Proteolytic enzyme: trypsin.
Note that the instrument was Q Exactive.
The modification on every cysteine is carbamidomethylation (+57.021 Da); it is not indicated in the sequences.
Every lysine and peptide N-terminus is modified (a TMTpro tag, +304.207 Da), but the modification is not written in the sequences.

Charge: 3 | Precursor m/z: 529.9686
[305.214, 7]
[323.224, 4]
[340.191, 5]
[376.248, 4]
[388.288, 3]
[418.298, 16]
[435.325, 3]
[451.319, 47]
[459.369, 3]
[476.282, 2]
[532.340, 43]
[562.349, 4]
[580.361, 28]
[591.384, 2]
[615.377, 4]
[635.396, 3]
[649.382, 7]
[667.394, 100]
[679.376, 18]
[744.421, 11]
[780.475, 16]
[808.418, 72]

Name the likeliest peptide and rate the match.
1. LNM[Oxidation]ELSEK - very strong, 99%

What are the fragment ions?
y3	667.39
b4	808.42
y1	451.32
b2	532.34
y2	580.36
b3	679.38
b1	418.30
y4	780.48
b4-CH4SO	744.42
cleaved tag	305.21
y3-H2O	649.38
y2-H2O	562.35
b3-CH4SO	615.38

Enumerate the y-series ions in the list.
y1, y2, y3 and y4.

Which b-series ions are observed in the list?
b1, b2, b3 and b4.